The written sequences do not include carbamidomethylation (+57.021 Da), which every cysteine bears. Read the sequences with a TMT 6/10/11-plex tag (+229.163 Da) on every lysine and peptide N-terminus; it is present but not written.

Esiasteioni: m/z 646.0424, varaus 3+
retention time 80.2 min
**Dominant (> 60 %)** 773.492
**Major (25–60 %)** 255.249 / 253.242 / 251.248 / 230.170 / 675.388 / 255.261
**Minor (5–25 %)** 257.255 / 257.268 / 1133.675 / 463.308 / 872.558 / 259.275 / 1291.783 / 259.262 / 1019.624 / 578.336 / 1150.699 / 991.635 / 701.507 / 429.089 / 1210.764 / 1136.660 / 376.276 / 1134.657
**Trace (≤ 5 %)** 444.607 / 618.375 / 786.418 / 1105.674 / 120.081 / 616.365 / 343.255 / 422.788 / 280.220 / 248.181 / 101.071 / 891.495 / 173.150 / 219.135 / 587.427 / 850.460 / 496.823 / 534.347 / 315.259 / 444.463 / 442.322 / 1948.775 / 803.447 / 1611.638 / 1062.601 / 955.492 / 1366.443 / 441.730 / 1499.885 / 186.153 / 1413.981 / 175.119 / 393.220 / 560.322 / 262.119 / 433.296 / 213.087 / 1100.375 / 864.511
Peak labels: [(376.276, "y1"), (463.308, "y2"), (578.336, "y3"), (675.388, "y4"), (803.447, "y5"), (587.427, "b1"), (773.492, "b3"), (872.558, "b4"), (1019.624, "b5"), (1133.675, "b6"), (560.322, "y3-H2O"), (786.418, "y5-NH3"), (393.220, "y5-H2O++"), (991.635, "a5"), (1105.674, "a6"), (101.071, "Imm-Q"), (120.081, "Imm-F"), (230.170, "whole tag")]
Peptide matches:
1. KADVFNQPDSK: 99%
Modifications: only the fixed ones
Formula: C78[13C]12H145N18[15N]3O25
Precursor error: +1.0 ppm
Backbone bonds with an ion: 9 of 10

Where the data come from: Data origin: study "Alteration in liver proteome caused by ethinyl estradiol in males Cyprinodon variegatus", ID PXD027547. Derived from Cyprinodon variegatus. Conditions of this sample: run type: fraction series; material: liver; sex: male; TMT mix: 5 ethinyl estradiol 100 ng/L pools and 5 solvent control (DMSO) pools; time: 7 days exposure. Protease for the digest: trypsin. These spectra were measured on LTQ Orbitrap Elite.